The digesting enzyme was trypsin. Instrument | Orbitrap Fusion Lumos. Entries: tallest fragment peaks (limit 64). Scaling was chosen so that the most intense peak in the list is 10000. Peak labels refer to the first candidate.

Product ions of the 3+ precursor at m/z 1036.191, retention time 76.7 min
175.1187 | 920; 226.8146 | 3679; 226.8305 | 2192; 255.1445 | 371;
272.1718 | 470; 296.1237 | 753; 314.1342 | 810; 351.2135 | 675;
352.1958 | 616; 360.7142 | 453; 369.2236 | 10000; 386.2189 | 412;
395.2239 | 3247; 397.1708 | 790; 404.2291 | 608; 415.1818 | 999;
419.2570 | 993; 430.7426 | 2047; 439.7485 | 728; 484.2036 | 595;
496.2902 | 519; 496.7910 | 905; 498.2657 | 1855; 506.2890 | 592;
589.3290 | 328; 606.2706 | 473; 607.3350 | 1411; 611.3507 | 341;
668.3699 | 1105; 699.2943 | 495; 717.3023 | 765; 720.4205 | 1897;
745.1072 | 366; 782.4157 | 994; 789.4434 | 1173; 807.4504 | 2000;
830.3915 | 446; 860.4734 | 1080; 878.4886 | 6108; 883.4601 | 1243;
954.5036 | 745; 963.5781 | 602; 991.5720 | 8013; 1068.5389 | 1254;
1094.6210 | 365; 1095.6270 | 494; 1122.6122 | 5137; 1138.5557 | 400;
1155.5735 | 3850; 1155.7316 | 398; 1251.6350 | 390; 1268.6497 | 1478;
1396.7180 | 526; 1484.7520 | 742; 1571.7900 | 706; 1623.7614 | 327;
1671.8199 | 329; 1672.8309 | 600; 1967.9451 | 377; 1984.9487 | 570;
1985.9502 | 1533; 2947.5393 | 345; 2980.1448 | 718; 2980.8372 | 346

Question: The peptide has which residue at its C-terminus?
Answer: Arginine, symbol R.

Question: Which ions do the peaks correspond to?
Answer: 175.12: y1 +R, 272.17: y2 +P, 369.22: y3 +P, 498.27: y4 +E, 611.35: y5 +I, 668.37: y6 +G, 782.42: y7 +N, 883.46: y8 +T, 954.50: y9 +A, 1068.54: y10 +N, 1155.57: y11 +S, 1268.65: y12 +I, 1396.72: y13 +Q, 1671.82: y16 +TSS, 1984.95: y19 +PSE, 419.26: b1 +[TMTpro]-N, 506.29: b2 +S, 607.34: b3 +T, 720.42: b4 +L, 807.45: b5 +S, 878.49: b6 +A, 991.57: b7 +L, 1122.61: b8 +M, 255.14: y2-NH3, 351.21: y3-H2O, 352.20: y3-NH3, 1138.56: y11-NH3, 1251.64: y12-NH3, 589.33: b3-H2O, 789.44: b5-H2O, 860.47: b6-H2O, 963.58: a7, 1094.62: a8, 296.12: internal-PSE-H2O, 314.13: internal-PSE, 415.18: internal-PSET, 1095.63: a8 isotope, 1672.83: y16 isotope

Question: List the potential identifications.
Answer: [TMTpro]-NSTLSALMPSETSSQISNATNGIEPPR (almost certain)